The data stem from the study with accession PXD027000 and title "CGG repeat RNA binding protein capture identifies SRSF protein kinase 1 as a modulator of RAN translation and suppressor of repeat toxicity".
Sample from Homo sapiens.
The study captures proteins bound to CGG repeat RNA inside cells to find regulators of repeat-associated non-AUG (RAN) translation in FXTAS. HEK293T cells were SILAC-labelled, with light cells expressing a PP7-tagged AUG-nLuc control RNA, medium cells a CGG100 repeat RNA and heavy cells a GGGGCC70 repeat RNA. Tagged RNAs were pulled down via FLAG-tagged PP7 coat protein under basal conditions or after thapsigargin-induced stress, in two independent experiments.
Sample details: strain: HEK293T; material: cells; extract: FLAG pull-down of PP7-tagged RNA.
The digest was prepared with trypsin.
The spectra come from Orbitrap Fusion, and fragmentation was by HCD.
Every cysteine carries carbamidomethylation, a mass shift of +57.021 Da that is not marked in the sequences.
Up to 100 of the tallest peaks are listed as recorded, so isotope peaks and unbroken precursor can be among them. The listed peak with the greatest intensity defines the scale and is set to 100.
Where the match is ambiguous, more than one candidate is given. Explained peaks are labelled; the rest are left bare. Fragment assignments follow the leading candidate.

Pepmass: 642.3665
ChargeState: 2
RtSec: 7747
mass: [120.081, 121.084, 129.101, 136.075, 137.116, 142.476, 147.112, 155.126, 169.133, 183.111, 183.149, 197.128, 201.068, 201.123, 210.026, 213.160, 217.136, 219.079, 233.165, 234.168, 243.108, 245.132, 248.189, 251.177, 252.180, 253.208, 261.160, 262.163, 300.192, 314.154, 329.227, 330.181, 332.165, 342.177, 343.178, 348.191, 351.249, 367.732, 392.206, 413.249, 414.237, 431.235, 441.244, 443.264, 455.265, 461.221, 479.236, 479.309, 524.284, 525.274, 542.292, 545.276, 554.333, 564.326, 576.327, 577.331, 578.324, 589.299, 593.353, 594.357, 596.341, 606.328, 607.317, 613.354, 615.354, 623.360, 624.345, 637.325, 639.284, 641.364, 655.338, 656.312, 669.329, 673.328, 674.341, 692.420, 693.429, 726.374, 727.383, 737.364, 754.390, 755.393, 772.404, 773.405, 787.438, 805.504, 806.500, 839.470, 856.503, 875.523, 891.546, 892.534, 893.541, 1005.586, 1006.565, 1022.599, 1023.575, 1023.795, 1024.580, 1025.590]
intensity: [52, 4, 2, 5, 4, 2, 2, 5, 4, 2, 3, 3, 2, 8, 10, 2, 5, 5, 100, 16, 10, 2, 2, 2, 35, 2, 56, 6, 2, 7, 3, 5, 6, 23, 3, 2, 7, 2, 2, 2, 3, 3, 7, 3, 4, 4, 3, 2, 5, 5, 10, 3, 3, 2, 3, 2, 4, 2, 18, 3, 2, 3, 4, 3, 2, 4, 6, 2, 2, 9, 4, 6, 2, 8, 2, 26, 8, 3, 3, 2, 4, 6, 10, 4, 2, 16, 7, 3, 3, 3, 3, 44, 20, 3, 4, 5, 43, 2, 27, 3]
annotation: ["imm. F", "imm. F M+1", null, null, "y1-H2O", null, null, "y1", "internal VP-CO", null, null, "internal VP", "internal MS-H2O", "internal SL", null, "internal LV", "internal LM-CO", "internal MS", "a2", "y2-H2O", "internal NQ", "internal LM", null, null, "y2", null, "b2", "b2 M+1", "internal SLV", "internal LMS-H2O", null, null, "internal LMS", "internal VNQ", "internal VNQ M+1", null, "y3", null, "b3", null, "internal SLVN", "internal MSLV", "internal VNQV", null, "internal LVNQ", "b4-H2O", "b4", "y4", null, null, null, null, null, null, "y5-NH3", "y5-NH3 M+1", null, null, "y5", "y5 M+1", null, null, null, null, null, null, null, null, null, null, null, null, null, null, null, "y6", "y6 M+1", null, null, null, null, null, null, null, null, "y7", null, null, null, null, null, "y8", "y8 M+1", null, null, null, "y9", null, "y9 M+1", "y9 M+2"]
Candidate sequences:
* FLMSLVNQVPK[Label:13C(6)15N(2)]: 99%
Modifications: a heavy SILAC label on K11
Intensity explained: 74%
Backbone bonds with an ion: 9 of 10
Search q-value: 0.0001
Organism: Homo sapiens
Order not fixed by the main ion series: F1-L2